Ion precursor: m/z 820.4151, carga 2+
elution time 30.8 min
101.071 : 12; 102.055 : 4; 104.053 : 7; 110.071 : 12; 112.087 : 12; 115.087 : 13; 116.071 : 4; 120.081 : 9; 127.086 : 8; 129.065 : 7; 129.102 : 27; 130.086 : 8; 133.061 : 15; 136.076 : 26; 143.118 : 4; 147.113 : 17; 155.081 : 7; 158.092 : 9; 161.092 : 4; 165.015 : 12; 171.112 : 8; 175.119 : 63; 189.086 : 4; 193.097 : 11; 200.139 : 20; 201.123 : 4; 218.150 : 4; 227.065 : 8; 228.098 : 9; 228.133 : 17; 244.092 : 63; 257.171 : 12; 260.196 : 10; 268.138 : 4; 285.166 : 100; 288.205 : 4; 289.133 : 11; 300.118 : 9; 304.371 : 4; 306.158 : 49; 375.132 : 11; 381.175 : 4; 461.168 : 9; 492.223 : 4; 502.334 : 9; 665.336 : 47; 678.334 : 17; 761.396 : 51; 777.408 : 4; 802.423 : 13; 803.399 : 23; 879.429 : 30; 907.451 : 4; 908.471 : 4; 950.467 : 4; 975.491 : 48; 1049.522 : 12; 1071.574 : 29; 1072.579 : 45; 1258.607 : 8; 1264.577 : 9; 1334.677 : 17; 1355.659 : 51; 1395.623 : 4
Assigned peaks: none
Potential peptides: no reliable match

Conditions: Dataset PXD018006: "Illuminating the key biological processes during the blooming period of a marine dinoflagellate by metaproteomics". The sample analysed here came from Prorocentrum donghaiense. Conditions of this sample: material: cells (field phytoplankton); setting: coastal sea, dinoflagellate bloom area; extract: tryptic peptides, high-pH reversed-phase fraction. Peptides were generated by digestion with trypsin. Setup: Q Exactive HF, HCD.